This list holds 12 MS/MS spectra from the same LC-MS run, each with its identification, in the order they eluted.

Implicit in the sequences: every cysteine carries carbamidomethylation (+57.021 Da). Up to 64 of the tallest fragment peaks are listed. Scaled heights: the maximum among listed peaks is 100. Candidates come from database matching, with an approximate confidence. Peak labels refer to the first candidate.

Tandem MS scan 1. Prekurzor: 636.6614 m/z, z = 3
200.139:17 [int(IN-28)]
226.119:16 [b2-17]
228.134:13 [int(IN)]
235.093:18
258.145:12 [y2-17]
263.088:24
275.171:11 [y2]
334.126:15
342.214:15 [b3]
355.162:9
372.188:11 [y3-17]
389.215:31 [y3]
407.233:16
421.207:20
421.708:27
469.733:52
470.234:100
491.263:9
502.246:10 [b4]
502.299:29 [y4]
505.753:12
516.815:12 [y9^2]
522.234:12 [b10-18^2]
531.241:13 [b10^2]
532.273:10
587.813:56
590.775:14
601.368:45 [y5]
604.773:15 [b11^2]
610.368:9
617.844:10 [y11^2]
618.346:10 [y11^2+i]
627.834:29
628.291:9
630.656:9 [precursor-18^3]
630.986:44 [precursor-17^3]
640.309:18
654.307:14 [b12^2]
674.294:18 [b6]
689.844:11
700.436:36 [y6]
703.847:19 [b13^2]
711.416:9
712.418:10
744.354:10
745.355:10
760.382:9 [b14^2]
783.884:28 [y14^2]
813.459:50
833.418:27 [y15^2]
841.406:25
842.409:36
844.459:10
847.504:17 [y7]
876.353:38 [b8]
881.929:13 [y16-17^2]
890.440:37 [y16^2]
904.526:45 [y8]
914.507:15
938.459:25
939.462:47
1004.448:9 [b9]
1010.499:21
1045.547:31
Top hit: KNVCGDSDKGFVVINQK (prob. 99%)

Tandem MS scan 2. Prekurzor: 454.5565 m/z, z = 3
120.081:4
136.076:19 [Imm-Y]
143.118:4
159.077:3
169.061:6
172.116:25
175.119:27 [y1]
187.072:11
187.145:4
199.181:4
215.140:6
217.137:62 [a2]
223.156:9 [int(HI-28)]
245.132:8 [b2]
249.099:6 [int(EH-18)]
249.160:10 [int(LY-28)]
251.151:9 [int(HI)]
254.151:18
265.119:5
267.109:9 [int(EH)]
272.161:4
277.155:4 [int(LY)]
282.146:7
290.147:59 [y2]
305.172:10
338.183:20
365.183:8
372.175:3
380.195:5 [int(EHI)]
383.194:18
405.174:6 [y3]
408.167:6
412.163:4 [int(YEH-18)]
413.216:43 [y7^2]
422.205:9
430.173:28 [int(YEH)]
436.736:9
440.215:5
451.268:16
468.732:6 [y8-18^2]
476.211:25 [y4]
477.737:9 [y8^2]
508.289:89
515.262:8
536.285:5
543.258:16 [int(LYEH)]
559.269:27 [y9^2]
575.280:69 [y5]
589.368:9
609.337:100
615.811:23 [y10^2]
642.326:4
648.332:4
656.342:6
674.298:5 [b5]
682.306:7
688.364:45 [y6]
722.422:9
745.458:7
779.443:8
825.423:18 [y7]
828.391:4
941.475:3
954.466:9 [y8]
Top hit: MLYEHIVADDR (prob. 99%)
Further peaks fit a co-eluting peptide: EGITGLYR [z=2] - 187.07 b2, 338.18 y2, 451.27 y3, 508.29 y4, 609.34 y5, 722.42 y6, 779.44 y7

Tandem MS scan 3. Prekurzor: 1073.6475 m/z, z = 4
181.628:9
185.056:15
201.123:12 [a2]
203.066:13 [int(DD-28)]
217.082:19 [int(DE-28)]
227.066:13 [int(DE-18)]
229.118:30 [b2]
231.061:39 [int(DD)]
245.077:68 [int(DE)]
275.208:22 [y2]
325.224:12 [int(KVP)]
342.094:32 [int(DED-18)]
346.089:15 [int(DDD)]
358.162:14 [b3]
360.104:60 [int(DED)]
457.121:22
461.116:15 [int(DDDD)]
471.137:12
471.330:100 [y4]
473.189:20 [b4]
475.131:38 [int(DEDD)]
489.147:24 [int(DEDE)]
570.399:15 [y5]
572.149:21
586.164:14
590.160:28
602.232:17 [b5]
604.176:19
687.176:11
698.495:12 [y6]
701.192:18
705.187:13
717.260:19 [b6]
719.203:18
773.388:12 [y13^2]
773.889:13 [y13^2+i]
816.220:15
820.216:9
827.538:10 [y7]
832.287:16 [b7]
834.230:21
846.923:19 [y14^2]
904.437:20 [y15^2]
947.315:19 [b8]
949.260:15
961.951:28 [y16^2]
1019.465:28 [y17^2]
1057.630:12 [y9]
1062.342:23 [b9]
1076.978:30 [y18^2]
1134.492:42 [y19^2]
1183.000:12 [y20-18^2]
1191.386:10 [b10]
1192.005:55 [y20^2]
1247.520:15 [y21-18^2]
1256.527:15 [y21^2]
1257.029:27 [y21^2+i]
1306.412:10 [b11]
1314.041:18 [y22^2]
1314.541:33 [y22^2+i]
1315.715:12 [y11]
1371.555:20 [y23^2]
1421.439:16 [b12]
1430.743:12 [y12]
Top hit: IDEDEDDDDEDDEDDEDDDDDDFDDEETEEKVPVKK (prob. 99%)

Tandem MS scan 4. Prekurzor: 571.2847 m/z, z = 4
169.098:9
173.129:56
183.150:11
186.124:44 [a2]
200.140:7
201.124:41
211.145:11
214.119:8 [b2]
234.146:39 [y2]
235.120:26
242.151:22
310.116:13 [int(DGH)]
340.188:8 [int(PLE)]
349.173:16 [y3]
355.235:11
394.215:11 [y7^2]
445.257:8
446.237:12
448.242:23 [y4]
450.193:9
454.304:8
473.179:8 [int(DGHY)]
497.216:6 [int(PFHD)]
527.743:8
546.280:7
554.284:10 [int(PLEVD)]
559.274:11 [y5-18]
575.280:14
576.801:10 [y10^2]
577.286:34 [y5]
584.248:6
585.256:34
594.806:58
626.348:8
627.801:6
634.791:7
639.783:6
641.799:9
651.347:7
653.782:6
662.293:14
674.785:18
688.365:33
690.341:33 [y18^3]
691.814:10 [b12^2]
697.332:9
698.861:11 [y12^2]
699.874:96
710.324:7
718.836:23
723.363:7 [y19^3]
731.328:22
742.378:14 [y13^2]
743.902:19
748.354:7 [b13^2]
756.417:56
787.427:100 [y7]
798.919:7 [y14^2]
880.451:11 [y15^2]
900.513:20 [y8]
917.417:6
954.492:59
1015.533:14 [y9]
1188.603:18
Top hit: NVDGHYISPFHDIPLEVDSK (prob. 99%)
Further peaks fit a co-eluting peptide: GALIVLEGVDR [z=2] - 242.15 b3, 355.24 b4, 446.24 y4, 454.30 b5, 575.28 y5, 688.37 y6

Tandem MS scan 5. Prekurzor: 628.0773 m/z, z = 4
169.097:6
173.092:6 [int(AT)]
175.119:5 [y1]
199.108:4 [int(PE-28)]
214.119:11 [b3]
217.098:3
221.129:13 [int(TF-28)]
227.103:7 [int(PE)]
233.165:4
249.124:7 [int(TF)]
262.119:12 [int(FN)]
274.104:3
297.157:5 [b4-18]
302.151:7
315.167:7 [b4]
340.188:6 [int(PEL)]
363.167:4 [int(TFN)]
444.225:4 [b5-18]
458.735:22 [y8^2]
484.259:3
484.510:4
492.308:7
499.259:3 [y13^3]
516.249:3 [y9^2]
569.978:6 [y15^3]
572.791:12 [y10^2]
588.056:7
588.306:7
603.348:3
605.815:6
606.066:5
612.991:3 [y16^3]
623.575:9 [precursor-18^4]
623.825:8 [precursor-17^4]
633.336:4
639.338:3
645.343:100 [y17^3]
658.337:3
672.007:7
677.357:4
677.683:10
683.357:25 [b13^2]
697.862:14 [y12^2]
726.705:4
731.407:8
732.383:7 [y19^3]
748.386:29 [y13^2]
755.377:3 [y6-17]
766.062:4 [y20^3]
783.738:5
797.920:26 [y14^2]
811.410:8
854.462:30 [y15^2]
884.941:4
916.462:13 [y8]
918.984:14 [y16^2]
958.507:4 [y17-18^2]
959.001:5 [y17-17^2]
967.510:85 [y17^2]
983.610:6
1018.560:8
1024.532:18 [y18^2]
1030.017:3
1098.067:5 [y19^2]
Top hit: AAATFNPELVTHILDGSPENTRR (prob. 99%)

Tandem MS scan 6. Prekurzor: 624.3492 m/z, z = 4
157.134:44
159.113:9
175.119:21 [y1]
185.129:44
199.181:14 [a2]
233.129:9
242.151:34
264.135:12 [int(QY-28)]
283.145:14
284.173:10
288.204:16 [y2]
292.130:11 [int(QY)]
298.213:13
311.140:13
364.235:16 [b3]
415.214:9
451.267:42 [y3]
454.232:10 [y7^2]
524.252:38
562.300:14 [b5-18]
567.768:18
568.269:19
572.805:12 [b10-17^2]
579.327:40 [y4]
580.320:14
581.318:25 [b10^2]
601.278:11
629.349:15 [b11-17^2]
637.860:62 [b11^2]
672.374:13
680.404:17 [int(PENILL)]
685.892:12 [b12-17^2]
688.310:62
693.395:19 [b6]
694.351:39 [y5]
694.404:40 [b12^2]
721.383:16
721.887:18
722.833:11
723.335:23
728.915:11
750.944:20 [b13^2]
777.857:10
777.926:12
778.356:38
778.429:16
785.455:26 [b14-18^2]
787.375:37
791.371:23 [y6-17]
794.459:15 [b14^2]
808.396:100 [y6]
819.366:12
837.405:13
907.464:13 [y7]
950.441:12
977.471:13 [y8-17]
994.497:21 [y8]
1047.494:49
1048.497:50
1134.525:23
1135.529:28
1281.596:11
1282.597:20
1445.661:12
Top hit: IIHTDIKPENILLSVNDQYIR (prob. 99%)
Further peaks fit a co-eluting peptide: ALIQYFSPYVSADMHK [z=3] - 185.13 b2, 284.17 y2, 298.21 b3, 415.21 y3, 601.28 y5, 688.31 y6, 787.38 y7, 950.44 y8, 1047.49 y9, 1134.53 y10, 1281.60 y11

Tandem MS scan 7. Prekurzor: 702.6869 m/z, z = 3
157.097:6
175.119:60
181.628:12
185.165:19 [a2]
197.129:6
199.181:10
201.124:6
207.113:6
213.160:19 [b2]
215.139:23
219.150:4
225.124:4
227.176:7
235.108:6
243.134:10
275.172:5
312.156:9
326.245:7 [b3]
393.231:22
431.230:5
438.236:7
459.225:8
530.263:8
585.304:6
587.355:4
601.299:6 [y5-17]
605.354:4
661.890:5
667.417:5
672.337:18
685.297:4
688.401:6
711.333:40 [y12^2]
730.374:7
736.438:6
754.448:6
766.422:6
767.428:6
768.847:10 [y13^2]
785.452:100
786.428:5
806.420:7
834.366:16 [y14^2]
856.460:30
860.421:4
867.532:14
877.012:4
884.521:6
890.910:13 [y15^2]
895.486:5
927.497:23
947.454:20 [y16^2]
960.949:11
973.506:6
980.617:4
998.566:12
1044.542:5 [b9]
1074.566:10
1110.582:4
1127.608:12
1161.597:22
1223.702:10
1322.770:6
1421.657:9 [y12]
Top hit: IVIIMDPFDDDLTERGEK (prob. 90%)
Further peaks fit a co-eluting peptide: SLKPGALSIIENVPTIEGLR [z=3] - 175.12 y1, 201.12 b2, 587.36 y5, 667.42 b7, 688.40 y6, 754.45 b8, 785.45 y7, 867.53 b9, 884.52 y8, 980.62 b10, 998.57 y9, 1127.61 y10, 1223.70 b12, 1322.77 b13

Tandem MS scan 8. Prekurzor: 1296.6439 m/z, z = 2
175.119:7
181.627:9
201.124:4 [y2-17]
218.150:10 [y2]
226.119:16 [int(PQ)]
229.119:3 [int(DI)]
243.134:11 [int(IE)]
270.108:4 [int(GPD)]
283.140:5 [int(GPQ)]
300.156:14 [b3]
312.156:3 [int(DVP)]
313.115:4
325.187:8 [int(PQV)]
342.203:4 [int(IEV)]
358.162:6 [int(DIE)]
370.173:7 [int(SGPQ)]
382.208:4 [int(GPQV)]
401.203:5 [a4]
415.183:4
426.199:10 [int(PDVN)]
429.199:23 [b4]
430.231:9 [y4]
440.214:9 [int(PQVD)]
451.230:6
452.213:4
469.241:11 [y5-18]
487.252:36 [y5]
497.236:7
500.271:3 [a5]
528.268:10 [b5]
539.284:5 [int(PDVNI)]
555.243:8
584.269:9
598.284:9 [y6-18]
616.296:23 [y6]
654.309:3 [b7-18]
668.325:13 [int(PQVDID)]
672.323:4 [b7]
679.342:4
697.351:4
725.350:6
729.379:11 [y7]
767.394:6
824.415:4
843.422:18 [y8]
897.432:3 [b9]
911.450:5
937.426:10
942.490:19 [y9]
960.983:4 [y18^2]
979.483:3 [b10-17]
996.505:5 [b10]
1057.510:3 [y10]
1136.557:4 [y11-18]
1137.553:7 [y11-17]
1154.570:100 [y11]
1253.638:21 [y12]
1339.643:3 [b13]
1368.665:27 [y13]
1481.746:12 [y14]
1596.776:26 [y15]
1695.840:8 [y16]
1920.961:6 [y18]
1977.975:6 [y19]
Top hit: ADIEVSGPQVDIDVPDVNIEGPDAK (prob. 99%)

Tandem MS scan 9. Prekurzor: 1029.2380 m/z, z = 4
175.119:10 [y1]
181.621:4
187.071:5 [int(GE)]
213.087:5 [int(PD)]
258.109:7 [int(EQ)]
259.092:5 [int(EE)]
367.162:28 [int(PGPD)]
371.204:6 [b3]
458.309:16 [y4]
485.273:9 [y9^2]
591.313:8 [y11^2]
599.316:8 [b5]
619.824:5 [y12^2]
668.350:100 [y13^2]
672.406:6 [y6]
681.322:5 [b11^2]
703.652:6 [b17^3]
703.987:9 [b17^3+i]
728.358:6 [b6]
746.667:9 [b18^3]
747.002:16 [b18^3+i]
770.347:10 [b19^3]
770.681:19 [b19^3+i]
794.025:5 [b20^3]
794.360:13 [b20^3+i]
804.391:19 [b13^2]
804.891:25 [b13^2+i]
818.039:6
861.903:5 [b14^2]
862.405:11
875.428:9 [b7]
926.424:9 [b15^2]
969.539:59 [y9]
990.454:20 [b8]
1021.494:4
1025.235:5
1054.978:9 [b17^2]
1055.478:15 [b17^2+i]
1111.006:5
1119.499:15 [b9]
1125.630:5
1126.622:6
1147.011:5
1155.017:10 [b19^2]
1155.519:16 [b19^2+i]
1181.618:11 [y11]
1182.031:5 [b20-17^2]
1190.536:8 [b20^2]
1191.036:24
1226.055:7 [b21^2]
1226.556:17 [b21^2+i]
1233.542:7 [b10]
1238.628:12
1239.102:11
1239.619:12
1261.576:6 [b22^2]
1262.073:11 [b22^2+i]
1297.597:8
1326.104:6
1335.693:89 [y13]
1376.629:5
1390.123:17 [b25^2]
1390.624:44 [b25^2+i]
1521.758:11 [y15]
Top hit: RVDIDEFDENKFVDEQEEAAAAAGEPGPDPAEVDGLLR (prob. 99%)

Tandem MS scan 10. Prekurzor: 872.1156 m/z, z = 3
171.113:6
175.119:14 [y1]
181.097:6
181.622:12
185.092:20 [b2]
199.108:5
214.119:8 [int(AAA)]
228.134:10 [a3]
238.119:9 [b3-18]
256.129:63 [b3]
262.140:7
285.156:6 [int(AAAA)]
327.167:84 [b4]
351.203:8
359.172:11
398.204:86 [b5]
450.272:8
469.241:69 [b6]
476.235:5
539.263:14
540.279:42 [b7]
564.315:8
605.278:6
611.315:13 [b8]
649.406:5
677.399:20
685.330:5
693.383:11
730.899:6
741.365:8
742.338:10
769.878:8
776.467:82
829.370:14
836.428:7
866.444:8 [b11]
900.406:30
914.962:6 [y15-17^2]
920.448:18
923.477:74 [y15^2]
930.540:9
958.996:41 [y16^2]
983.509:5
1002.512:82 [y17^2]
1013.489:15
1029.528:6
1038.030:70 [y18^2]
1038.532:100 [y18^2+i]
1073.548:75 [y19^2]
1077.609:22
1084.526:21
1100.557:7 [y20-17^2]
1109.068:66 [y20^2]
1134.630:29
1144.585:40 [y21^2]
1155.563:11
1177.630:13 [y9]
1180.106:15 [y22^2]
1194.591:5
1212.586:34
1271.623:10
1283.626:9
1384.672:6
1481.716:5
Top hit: (+42.01)-AAAAAAAASAPQQLSDEELFSQLRR (prob. 99%)

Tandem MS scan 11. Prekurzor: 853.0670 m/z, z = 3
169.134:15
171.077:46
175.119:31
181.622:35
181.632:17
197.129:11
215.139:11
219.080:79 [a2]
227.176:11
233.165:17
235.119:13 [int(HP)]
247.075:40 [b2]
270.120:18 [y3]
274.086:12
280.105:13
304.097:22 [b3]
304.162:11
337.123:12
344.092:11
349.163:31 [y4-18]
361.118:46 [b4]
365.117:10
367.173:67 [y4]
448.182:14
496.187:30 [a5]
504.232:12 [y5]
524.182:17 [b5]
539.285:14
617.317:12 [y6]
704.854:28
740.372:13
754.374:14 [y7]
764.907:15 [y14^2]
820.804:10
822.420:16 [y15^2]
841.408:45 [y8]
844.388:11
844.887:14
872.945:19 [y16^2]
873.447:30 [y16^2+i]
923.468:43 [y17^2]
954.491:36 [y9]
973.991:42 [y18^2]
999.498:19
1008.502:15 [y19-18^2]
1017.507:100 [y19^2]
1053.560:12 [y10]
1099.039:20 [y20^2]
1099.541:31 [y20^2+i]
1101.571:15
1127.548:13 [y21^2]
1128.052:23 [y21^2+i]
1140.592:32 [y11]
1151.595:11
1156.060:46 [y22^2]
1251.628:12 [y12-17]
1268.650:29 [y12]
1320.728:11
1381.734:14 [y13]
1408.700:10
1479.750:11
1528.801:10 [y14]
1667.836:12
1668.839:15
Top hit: DMGGYSTTTDFIQSVISHLHPHGG (prob. 99%)

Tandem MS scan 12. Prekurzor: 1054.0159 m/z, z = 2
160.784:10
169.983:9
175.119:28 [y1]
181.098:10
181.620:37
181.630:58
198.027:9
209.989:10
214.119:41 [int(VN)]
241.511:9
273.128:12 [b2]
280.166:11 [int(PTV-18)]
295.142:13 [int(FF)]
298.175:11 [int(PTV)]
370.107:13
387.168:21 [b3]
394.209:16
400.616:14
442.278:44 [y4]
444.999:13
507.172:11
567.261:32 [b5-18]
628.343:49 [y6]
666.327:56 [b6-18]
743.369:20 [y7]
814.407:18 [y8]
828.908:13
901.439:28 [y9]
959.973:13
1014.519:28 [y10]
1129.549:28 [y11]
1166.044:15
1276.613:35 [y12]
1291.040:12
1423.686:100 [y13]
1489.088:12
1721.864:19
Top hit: (+42.01)-MVNPTVFFDISADGEPLGR (prob. 99%)

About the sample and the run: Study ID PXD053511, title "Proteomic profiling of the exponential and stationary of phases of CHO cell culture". Material from Cricetulus griseus was analysed. Sample conditions: strain: CHO-K1GS (non-antibody producing); material: cell pellet; medium: CD FortiCHO with 4 mM L-glutamine; treatment: cycloheximide before harvest; dose: 100 µg/ml for 5 min; time: 96 h (exponential phase). Proteolytic enzyme: trypsin. The mass spectrometer used was Orbitrap Eclipse, with HCD as the fragmentation method.